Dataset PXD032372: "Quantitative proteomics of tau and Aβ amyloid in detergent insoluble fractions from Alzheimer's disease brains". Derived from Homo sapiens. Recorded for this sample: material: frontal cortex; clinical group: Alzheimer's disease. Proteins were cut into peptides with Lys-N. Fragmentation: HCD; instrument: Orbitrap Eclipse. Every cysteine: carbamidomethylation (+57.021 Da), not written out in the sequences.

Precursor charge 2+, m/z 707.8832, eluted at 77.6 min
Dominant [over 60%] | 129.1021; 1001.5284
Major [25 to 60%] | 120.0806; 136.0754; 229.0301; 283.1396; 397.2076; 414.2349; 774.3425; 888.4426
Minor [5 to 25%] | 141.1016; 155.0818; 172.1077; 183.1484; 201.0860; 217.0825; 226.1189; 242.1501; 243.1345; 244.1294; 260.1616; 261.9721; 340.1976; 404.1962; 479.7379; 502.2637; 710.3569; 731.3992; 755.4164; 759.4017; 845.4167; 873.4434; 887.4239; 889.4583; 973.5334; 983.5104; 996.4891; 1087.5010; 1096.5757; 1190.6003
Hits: {"KPQYLEELPGQL": "90%"}
Mods: none
Chemical formula: C65H103N15O20
Calculated monoisotopic mass: 1413.7504 Da
Error: +1.0 ppm
Share of listed intensity explained: 48%
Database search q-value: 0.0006
From protein: Glutathione S-transferase Mu 3 (GSTM3, P21266)
Location: 128-139
Precursor neutral mass: 1413.752 Da
Order not shown by the fragments: K1-E6, P9-G10, Q11-L12
Fragment assignments: 1001.5284 is b8 | 414.2349 is y4 | 888.4426 is b7 | 136.0754 is imm Y | 283.1396 is PGQ internal | 397.2076 is y4-17 | 973.5334 is a8 | 242.1501 is y2-18 | 759.4017 is b6 | 243.1345 is y2-17 | 983.5104 is b8-18 | 260.1616 is y2 | 502.2637 is PQYL internal
Probable second peptide in the scan: KM[+15.9949]GAPESGLAEYLFDKHTLGDSDNES [z=4] - 404.1962 is b4 | 774.3425 is b8 | 887.4239 is b9 | 1087.5010 is b11